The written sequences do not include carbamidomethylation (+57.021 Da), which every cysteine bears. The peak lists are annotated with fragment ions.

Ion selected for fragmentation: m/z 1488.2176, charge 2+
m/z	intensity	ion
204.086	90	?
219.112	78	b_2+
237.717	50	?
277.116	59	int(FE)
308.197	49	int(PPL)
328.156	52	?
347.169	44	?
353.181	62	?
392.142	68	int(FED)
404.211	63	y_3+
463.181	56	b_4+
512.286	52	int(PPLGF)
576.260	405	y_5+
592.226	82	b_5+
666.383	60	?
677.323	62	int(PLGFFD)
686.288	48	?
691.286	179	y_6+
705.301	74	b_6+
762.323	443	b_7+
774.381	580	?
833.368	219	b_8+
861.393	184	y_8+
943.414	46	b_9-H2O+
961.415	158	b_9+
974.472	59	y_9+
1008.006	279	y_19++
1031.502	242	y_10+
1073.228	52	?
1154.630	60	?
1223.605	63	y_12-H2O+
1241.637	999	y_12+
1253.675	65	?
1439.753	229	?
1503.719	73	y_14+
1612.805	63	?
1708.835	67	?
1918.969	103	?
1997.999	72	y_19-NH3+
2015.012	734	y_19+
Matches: {"AFEDELGAQPPLGFFDPLGLVADGDQEK": 0.99}
Molecular formula: C135H199N31O45
Theoretical neutral mass: 2974.4236 Da
Precursor error: -1.0 ppm
Intensity explained: 75%
Stretches of unproven order: A1-F2, E3-D4, P10-F14, F15-D16, P17-L18, V21-A22, G24-D25, Q26-K28

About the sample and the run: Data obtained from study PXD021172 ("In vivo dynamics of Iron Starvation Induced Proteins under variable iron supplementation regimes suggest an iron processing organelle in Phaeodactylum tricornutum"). The sample originates from Phaeodactylum tricornutum. Recorded for this sample: material: cells. Enzymatic digestion was performed using trypsin. Instrument for these spectra: Q Exactive Plus.